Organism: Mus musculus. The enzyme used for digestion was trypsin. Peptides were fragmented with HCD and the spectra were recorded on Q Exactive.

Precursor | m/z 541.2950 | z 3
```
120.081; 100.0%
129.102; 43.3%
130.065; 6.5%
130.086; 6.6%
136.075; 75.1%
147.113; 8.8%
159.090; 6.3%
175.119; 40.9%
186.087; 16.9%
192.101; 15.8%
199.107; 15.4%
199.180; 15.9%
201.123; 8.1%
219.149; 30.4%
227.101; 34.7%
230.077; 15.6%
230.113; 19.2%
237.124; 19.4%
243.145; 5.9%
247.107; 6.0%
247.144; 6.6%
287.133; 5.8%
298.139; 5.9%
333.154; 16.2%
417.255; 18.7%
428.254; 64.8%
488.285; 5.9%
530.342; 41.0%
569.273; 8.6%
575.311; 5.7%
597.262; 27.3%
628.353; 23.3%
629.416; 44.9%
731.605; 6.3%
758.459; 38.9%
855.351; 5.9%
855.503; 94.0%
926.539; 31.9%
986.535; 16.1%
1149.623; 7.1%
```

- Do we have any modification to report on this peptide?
  Yes, namely a diglycine remnant of ubiquitin on K12.

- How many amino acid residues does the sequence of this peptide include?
  Residue count: 13.

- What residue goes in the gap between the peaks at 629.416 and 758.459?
  The step is 129.043; glutamate (E) has residue mass 129.043 and matches it.

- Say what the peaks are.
  120.081: immonium F, 136.075: immonium Y, 175.119: y1, 186.087: internal-AN, 199.107: internal-PE-CO, 219.149: internal-FV-CO, 227.101: internal-PE, 237.124: a2, 247.107: b2-H2O, 247.144: internal-FV, 287.133: internal-TAN, 298.139: internal-APE, 333.154: internal-ANF, 417.255: y2, 428.254: y6 2+, 530.342: y3, 569.273: a5, 597.262: b5, 629.416: y4, 758.459: y5, 855.503: y6, 926.539: y7

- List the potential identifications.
  YTANFVAPEVLK(+114.04)R
Estimated probability: 99%